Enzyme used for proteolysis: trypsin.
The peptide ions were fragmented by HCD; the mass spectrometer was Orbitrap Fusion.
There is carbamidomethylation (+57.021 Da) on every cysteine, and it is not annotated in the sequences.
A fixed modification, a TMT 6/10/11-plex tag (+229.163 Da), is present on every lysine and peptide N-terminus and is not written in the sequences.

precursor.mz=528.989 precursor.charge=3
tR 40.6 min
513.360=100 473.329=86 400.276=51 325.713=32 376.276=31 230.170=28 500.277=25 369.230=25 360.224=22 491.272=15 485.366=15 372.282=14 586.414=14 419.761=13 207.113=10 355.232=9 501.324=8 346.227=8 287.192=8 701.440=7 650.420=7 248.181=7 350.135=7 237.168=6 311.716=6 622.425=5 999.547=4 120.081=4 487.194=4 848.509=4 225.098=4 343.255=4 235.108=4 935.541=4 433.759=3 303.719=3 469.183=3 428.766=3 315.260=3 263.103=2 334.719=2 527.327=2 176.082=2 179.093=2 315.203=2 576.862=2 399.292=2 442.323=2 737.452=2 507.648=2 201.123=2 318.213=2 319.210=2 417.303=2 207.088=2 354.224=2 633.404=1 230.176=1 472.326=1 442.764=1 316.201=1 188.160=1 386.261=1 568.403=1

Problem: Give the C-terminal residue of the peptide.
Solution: It is lysine (K).

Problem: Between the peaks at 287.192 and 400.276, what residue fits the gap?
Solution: The peaks are 113.084 apart, matching leucine or isoleucine (L/I) with residue mass 113.084.

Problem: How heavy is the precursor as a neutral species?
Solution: The expression (m/z − 1.00728) × 3 evaluates to 1583.945 Da.

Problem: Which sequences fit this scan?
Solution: GLLHSFDLPK
Confidence: very strong
Alternatives: none found

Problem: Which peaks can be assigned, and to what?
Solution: b3 (513.360), y2 (473.329), b2 (400.276), b4++ (325.713), y1 (376.276), whole tag (230.170), b7++ (500.277), b5++ (369.230), b5-H2O++ (360.224), b7-H2O++ (491.272), a3 (485.366), a2 (372.282), y3 (586.414), int. SF-CO (207.113), b1 (287.192), y4 (701.440), b4 (650.420), int. SFD (350.135), y2++ (237.168), a4 (622.425), b7 (999.547), Imm-F (120.081), int. HSFD (487.194), y5 (848.509), int. HS (225.098), int. SF (235.108), y6 (935.541), b6-H2O++ (433.759), int. FD (263.103), b5 (737.452), int. HS-H2O (207.088), b6++ (442.764), y3-H2O (568.403)

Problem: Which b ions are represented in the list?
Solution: b1, b2, b3, b4, b5, b6 and b7.

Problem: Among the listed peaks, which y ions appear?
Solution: y1, y2, y3, y4, y5 and y6.